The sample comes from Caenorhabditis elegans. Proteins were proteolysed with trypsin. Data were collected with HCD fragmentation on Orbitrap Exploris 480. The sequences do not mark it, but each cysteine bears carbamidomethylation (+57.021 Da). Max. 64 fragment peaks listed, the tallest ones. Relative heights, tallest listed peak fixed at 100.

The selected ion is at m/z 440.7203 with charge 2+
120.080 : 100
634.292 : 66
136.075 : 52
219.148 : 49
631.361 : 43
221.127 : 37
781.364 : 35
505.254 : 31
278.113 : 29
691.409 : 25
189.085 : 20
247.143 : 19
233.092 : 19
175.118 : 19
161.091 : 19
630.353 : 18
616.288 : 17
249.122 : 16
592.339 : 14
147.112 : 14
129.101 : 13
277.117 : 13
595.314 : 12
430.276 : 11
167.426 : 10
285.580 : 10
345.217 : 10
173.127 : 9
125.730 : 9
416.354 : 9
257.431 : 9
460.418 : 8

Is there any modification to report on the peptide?
Nope.

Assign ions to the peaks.
y1 +R	175.12
y4 +CLG	505.25
y5 +E	634.29
y6 +F	781.36
b2 +VF	247.14
y5-H2O	616.29
a2	219.15
internal-FE-CO	249.12
internal-FE	277.12
immonium F	120.08

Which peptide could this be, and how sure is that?
VFECLGR (prob. 95%)

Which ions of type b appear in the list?
b2.

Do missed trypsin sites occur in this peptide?
None.

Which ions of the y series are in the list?
y1, y4, y5 and y6.